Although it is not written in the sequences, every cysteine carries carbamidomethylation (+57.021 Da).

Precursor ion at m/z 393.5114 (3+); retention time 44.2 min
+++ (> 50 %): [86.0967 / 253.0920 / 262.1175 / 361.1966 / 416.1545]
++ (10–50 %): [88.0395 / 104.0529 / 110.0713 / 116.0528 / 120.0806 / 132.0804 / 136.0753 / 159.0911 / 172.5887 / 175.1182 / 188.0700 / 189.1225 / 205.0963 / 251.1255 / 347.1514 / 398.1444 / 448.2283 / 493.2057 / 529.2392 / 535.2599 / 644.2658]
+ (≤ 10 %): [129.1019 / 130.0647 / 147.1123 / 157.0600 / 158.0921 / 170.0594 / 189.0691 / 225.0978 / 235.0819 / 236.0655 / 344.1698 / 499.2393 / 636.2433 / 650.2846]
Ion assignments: 175.12 = y1, 361.20 = y2, 448.23 = y3, 535.26 = y4, 650.28 = y5, 253.09 = b2, 416.15 = b3, 529.24 = b4, 644.27 = b5, 158.09 = y1-NH3, 344.17 = y2-NH3, 172.59 = y2-NH3^2, 235.08 = b2-H2O, 398.14 = b3-H2O, 88.04 = a1, 225.10 = a2, 86.10 = imm. L/I, 110.07 = imm. H, 136.08 = imm. Y, 159.09 = imm. W
Assignment: DHYLDSSWR
Certainty: confident
Modified residues: none
Formula: C52H71N15O17
Share of listed intensity explained: 66%
Cleavages seen: 7 of 8
Taxon: Homo sapiens
Observed mass: 1177.512 Da

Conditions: Sample origin: Homo sapiens. Conditions of this sample: strain: K562; treatment: none (nuclear proteome); extract: nuclear extract, FASP digest; method: label-free, SAX fractionation; fraction: SAX pH 5. Digested with trypsin. Peptide fragmentation: HCD.